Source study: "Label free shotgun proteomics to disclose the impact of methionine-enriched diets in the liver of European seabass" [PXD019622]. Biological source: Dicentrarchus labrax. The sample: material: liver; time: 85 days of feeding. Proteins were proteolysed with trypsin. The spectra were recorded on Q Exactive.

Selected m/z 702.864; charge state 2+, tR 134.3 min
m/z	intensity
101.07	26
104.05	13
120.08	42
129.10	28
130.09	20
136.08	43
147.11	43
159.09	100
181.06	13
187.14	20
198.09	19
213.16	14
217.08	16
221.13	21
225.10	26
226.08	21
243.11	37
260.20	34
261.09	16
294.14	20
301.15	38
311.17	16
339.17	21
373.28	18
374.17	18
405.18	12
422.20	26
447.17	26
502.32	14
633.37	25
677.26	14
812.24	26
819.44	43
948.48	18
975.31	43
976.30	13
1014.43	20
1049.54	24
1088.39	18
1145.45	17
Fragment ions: {"y1 +K": 147.11, "y2 +L": 260.20, "y3 +I": 373.28, "y4 +E": 502.32, "y5 +M": 633.37, "y6 +W": 819.44, "y7 +E": 948.48, "y8 +T": 1049.54, "b2 +QN": 243.11, "y1-H2O": 129.10, "y1-NH3": 130.09, "b2-H2O": 225.10, "b2-NH3": 226.08, "b3-NH3": 339.17, "b8-H2O": 1014.43, "a1": 101.07, "internal ME": 261.09, "internal MEI": 374.17, "internal EWM": 447.17, "M immonium": 104.05, "W immonium": 159.09}
Top candidate: QNLTEWMEILK
Posterior probability: 99%
Mods: none
Chemical formula: C63H101N15O19S
Share of listed intensity explained: 58%
Cleavages seen: 9 of 10
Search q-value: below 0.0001
Taxon: Dicentrarchus labrax
Observed mass: 1403.713 Da